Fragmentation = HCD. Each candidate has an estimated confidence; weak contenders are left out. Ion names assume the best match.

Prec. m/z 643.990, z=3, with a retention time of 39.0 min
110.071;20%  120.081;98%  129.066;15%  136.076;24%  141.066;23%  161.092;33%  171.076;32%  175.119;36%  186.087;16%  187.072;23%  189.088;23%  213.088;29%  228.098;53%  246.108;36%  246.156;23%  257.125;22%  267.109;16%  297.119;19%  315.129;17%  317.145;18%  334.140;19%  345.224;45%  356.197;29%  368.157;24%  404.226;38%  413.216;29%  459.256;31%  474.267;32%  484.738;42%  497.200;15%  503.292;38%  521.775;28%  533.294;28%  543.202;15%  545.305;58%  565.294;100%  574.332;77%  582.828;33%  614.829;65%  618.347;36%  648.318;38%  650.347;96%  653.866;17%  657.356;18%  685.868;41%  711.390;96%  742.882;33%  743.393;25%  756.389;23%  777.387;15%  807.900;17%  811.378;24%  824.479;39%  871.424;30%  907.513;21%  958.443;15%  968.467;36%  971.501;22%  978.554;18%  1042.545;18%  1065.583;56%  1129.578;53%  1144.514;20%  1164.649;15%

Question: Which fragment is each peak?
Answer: y_1 +R (175.119); y_4 +AAS (404.226); y_5 +V (503.292); y_6 +A (574.332); y_7 +H (711.390); y_7²⁺ (356.197); y_8 +L (824.479); y_9 +M[+15.9949] (971.501); y_10 +A (1042.545); y_10²⁺ (521.775); y_11 +S (1129.578); y_11²⁺ (565.294); y_12²⁺ +V (614.829); y_13²⁺ +A (650.347); y_14²⁺ +A (685.868); y_15²⁺ +N (742.882); y_18²⁺ +GAE (871.424); b_2 +TS (189.088); b_3 +G (246.108); b_4 +A (317.145); y_9-CH4SO (907.513); y_10-CH4SO (978.554); y_11-CH4SO (1065.583); y_11-CH4SO²⁺ (533.294); y_12-CH4SO (1164.649); y_12-CH4SO²⁺ (582.828); y_13-CH4SO²⁺ (618.347); y_14-CH4SO²⁺ (653.866); b_2-H2O (171.076); b_3-H2O (228.098); b_6-NH3 (543.202); a_2 (161.092); internal GA (129.066); internal NA (186.087); internal NAA (257.125); internal AEN-H2O (297.119); internal AEN (315.129); imm H (110.071)

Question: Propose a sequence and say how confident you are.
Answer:
* TSGAENAAVSAM[+15.9949]LHAVAASR (confidence 99%)

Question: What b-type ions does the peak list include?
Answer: b2, b3 and b4.

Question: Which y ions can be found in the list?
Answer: y1, y4, y5, y6, y7, y8, y9, y10, y11, y12, y13, y14, y15 and y18.

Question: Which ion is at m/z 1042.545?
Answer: Assignment for m/z 1042.545: y_10, i.e. the last 10 residues (AMLHAVAASR), charge 1+.